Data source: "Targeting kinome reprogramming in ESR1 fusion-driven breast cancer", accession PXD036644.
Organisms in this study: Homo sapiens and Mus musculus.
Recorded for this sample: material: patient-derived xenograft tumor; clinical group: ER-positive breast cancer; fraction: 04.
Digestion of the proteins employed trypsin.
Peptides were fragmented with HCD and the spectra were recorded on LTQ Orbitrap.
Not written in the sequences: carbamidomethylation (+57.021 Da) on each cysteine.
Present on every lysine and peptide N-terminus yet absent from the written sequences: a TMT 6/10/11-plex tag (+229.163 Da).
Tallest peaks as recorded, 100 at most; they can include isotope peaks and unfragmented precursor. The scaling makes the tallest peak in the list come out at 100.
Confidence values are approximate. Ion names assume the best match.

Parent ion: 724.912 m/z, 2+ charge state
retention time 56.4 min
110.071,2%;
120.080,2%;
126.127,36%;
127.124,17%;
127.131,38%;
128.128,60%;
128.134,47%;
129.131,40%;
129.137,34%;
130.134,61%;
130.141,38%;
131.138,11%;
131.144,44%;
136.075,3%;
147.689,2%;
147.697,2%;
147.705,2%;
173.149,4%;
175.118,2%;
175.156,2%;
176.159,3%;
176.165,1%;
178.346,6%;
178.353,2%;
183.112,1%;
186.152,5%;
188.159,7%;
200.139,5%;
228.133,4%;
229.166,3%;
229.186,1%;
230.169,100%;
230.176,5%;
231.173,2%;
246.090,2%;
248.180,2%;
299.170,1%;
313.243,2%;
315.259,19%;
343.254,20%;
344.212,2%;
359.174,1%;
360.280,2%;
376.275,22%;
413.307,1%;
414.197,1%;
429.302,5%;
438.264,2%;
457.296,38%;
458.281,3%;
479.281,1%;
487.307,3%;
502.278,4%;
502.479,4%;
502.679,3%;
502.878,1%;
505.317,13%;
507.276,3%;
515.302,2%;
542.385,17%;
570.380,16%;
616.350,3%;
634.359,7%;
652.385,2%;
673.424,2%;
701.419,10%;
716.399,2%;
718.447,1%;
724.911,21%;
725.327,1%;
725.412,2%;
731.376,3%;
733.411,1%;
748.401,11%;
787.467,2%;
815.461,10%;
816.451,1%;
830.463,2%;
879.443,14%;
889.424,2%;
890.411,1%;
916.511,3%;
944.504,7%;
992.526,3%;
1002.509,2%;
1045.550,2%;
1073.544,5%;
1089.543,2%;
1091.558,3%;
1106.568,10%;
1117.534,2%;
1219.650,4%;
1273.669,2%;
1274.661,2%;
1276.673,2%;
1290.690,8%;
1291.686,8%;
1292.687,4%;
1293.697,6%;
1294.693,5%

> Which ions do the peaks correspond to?
| m/z | ion |
|---|---|
| 376.275 | y(1) +K |
| 505.317 | y(2) +E |
| 634.359 | y(3) +E |
| 748.401 | y(4) +N |
| 879.443 | y(5) +M |
| 992.526 | y(6) +I |
| 1106.568 | y(7) +N |
| 343.254 | b(1) +I |
| 457.296 | b(2) +N |
| 570.380 | b(3) +I |
| 701.419 | b(4) +M |
| 815.461 | b(5) +N |
| 944.504 | b(6) +E |
| 1073.544 | b(7) +E |
| 487.307 | y(2)-H2O |
| 616.350 | y(3)-H2O |
| 731.376 | y(4)-NH3 |
| 1089.543 | y(7)-NH3 |
| 315.259 | a(1) |
| 429.302 | a(2) |
| 542.385 | a(3) |
| 673.424 | a(4) |
| 787.467 | a(5) |
| 916.511 | a(6) |
| 1045.550 | a(7) |
| 716.399 | precursor-NH3++ |
| 724.911 | precursor++ |
| 200.139 | int(NI-CO) |
| 228.133 | int(NI) |
| 246.090 | int(MN) |
| 359.174 | int(NIM) |
| 230.169 | tag ion |
| 126.127 | reporter ion |
| 127.124 | reporter ion |
| 127.131 | reporter ion |
| 128.128 | reporter ion |
| 128.134 | reporter ion |
| 129.131 | reporter ion |
| 129.137 | reporter ion |
| 130.134 | reporter ion |
| 130.141 | reporter ion |
| 131.138 | reporter ion |
| 131.144 | reporter ion |
| 231.173 | tag ion iso1 |
| 725.412 | precursor++ iso1 |

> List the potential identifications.
INIMNEEK
Match probability: 99%
Other contenders: nothing close